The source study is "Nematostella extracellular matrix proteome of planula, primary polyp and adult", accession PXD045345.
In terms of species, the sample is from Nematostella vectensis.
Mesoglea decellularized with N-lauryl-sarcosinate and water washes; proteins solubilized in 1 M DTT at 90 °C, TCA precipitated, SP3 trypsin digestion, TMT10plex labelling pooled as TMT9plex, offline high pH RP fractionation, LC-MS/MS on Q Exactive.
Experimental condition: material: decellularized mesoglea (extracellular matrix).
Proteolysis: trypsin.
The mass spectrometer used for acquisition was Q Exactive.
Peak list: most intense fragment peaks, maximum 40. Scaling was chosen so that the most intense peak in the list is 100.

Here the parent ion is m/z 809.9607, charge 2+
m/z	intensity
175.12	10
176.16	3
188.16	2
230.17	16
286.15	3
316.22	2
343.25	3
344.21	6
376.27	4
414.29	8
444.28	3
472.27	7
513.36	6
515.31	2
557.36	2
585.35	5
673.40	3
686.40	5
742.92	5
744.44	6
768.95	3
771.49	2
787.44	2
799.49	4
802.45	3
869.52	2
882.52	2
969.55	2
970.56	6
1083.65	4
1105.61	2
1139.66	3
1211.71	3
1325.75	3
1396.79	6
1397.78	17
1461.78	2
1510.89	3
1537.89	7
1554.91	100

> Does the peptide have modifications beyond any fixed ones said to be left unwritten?
Yes, the peptide is modified: a TMT 6/10/11-plex tag on the N-terminus and oxidation on M6.

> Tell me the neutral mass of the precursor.
Evaluating 2 × (m/z − 1.00728) gives 1617.907 Da.

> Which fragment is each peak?
175.12 y1 | 230.17 whole tag | 286.15 y2-NH3 | 316.22 a1 | 344.21 b1 | 444.28 a2 | 472.27 b2 | 557.36 a3 | 585.35 b3 | 673.40 y6 | 686.40 b4 | 771.49 a5 | 799.49 b5 | 869.52 y8-CH4SO | 882.52 b6-CH4SO | 969.55 b7-CH4SO | 970.56 y9-CH4SO | 1083.65 y10-CH4SO | 1139.66 b9-CH4SO | 1211.71 y11-CH4SO

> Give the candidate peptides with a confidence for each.
* (+229.16)-NQLTLM(+15.99)SVALQR 99%

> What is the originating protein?
Eukaryotic translation initiation factor 3 subunit A (v1g190699, A7SK48), residues 527 to 538.

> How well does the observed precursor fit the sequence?
The error is -0.4 ppm relative to the theoretical m/z of 809.9610.